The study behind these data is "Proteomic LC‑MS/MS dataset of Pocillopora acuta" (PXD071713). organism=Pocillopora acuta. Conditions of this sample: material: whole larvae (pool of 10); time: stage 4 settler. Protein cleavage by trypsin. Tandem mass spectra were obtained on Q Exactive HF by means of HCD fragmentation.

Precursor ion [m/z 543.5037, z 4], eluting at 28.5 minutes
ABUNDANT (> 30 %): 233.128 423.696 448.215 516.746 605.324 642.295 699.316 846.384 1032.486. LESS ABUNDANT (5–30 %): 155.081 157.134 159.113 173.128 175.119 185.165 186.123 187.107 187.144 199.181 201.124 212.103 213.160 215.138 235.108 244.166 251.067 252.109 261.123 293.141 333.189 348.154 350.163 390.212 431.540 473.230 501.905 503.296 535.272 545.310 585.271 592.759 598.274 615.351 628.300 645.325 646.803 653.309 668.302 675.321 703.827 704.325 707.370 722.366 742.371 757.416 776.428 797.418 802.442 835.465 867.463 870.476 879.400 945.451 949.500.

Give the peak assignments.
mz,ion
175.119,y1
333.189,y3
585.271,y5
293.141,y5^2
642.295,y6
699.316,y7
350.163,y7^2
846.384,y8
423.696,y8^2
945.451,y9
473.230,y9^2
1032.486,y10
516.746,y10^2
598.274,y11^2
646.803,y12^2
431.540,y12^3
675.321,y13^2
703.827,y14^2
501.905,y15^3
186.123,b2
448.215,b4
668.302,b6
879.400,b9
155.081,internal GP
159.113,internal SV-CO
187.107,internal SV
212.103,internal GPG
233.128,internal PY-CO
252.109,internal GGH
261.123,internal PY
348.154,internal PYS
704.325,y14^2 isotope

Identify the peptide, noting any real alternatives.
GKDFYGPGGPYSVFGGHDASR 99%

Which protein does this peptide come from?
Cytochrome b5 heme-binding domain-containing protein (pdam_00021537, A0A3M6V3E2, Pocillopora damicornis), residues 95 to 115 (not unique: other genes encoding it, 1).

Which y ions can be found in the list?
y1, y3, y5, y6, y7, y8, y9, y10, y11, y12, y13, y14 and y15.

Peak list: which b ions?
b2, b4, b6 and b9.